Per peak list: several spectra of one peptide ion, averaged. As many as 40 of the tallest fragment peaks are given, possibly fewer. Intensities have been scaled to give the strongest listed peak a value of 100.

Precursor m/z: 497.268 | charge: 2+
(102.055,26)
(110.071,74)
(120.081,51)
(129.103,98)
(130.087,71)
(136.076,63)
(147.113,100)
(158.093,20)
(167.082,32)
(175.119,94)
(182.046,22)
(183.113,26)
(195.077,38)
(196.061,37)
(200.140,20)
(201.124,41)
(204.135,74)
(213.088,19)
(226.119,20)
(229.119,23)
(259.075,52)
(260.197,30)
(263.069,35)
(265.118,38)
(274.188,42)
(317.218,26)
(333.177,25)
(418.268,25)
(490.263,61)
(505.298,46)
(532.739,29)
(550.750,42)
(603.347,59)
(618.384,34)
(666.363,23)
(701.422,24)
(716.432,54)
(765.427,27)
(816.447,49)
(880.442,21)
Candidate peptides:
#1 IDM[Oxidation]LSTGIK (99%)
Mods: oxidation on M3
Elemental formula: C42H76N10O15S
Calculated mass: 992.5212 Da
Bonds covered: 8 of 8
From protein: Cation efflux system protein CusA (cusA, P38054)
Stretches of unproven order: none
Matched peaks:
* 147.113 = y1
* 129.103 = y1-18
* 130.087 = y1-17
* 816.447 = y8-64
* 505.298 = y5
* 201.124 = a2
* 618.384 = y6
* 260.197 = y2
* 765.427 = y7
* 317.218 = y3
* 418.268 = y4
* 701.422 = y7-64
* 229.119 = b2
* 880.442 = y8

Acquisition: This one is from Escherichia coli. Fragmentation was carried out by HCD.